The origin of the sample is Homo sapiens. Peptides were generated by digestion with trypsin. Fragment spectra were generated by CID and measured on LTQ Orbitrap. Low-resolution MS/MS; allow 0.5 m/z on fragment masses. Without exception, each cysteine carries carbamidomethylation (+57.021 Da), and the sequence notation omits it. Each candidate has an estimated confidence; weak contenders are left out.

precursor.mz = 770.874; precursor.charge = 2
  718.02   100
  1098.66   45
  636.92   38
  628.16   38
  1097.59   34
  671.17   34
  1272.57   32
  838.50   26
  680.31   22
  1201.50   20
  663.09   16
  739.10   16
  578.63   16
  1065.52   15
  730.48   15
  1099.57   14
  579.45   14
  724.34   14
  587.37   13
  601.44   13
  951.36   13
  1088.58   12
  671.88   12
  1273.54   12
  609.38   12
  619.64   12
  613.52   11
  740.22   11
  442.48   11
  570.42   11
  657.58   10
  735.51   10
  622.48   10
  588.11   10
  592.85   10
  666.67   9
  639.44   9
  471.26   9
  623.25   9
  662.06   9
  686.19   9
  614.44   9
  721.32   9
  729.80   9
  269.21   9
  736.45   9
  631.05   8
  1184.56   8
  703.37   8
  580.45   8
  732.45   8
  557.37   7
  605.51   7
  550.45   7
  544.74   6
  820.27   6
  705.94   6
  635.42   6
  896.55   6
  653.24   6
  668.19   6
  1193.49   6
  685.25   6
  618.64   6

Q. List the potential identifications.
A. VTM(ox)QNLNDRLASY 99%

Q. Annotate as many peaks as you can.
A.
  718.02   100 ?
  1098.66   45 ?
  636.92   38 b11++
  628.16   38 ?
  1097.59   34 ?
  671.17   34 y11++
  1272.57   32 b11
  838.50   26 y7
  680.31   22 ?
  1201.50   20 b10
  663.09   16 ?
  739.10   16 ?
  578.63   16 ?
  1065.52   15 y9
  730.48   15 ?
  1099.57   14 ?
  579.45   14 ?
  724.34   14 y6
  587.37   13 ?
  601.44   13 b10++
  951.36   13 y8
  1088.58   12 b9
  671.88   12 ?
  1273.54   12 b11 isotope
  609.38   12 y5
  619.64   12 ?
  613.52   11 ?
  740.22   11 ?
  442.48   11 ?
  570.42   11 ?
  657.58   10 ?
  735.51   10 ?
  622.48   10 ?
  588.11   10 ?
  592.85   10 ?
  666.67   9 ?
  639.44   9 ?
  471.26   9 ?
  623.25   9 ?
  662.06   9 ?
  686.19   9 ?
  614.44   9 ?
  721.32   9 y12++
  729.80   9 ?
  269.21   9 y2
  736.45   9 ?
  631.05   8 ?
  1184.56   8 b10-NH3
  703.37   8 b6
  580.45   8 ?
  732.45   8 ?
  557.37   7 ?
  605.51   7 ?
  550.45   7 ?
  544.74   6 b9++
  820.27   6 y7-H2O
  705.94   6 ?
  635.42   6 ?
  896.55   6 ?
  653.24   6 ?
  668.19   6 ?
  1193.49   6 y10
  685.25   6 b6-H2O
  618.64   6 ?

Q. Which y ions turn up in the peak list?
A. y2, y5, y6, y7, y8, y9, y10, y11 and y12.

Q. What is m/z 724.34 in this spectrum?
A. You are looking at y6 at m/z 724.34, which corresponds to the last 6 residues (DRLASY), charge 1+.

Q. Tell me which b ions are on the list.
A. b6, b9, b10 and b11.

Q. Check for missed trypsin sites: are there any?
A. 1 (after R9).